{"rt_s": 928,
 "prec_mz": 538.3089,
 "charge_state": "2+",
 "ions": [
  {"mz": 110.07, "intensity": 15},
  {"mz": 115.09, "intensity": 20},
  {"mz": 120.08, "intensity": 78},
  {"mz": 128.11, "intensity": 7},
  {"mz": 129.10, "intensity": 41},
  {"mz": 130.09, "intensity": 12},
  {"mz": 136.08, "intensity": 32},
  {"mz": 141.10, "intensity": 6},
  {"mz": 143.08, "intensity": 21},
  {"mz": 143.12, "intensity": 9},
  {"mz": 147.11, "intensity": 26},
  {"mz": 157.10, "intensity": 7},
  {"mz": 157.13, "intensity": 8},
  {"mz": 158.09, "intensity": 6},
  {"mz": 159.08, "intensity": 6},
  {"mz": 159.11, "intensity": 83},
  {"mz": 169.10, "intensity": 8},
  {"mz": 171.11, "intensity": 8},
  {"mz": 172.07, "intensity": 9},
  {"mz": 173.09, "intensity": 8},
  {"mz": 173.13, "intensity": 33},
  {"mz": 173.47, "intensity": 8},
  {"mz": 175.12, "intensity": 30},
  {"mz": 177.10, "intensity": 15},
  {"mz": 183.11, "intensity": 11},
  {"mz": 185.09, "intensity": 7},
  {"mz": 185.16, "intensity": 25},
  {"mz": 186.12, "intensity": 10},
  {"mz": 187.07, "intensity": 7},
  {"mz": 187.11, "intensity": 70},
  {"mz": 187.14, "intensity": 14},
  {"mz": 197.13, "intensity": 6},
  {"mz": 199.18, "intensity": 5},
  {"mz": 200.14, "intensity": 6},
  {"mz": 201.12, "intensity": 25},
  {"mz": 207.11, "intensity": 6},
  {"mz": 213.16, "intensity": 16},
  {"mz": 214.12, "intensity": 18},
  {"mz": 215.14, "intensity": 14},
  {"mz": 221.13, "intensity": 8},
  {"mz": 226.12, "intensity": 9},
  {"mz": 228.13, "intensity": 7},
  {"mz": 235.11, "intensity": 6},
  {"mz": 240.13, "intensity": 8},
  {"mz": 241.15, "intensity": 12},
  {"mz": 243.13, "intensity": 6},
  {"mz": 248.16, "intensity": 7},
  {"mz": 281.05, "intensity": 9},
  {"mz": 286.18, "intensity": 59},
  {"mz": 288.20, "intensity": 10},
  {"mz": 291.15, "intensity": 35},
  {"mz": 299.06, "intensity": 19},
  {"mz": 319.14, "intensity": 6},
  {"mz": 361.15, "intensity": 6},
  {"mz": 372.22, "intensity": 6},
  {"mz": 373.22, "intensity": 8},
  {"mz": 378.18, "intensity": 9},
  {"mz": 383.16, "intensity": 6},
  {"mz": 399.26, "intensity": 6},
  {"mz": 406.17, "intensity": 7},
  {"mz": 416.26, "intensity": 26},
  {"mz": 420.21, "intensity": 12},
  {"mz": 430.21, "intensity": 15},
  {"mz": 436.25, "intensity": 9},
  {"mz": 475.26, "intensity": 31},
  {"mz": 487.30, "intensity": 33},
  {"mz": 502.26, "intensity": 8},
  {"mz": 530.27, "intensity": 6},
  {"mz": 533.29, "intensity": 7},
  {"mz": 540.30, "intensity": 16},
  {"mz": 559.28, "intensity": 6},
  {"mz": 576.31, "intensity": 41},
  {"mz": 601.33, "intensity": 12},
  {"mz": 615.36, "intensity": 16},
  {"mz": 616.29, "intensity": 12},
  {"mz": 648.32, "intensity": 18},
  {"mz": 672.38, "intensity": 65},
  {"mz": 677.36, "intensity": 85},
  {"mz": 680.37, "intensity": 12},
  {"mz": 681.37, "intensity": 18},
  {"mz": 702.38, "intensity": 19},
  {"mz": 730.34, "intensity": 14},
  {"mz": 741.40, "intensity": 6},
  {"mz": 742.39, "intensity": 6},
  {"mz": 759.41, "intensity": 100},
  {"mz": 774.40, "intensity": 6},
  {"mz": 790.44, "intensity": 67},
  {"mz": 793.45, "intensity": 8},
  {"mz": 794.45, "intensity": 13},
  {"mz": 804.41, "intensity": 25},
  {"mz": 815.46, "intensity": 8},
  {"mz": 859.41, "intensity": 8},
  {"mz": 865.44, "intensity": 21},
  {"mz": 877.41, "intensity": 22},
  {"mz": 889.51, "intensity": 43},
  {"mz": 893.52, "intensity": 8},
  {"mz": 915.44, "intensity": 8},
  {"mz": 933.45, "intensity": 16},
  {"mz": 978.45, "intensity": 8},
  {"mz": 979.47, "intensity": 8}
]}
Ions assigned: 158.09 -> y1-NH3; 159.11 -> a2; 169.10 -> b2-H2O; 175.12 -> y1; 187.11 -> b2; 286.18 -> b3; 399.26 -> b4; 436.25 -> y9-H2O^2; 475.26 -> y5; 576.31 -> y6; 677.36 -> y7; 790.44 -> y8; 889.51 -> y9
ID: SVVLTTGTAAR (prob. 99%)
Molecular formula: C45H82N14O16
Theoretical neutral mass: 1074.6033 Da
Matched intensity: 29%
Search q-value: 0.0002
Precursor neutral mass: 1074.603 Da

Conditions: Protease for the digest: trypsin. MS2 spectra: HCD, acquired on Orbitrap Fusion.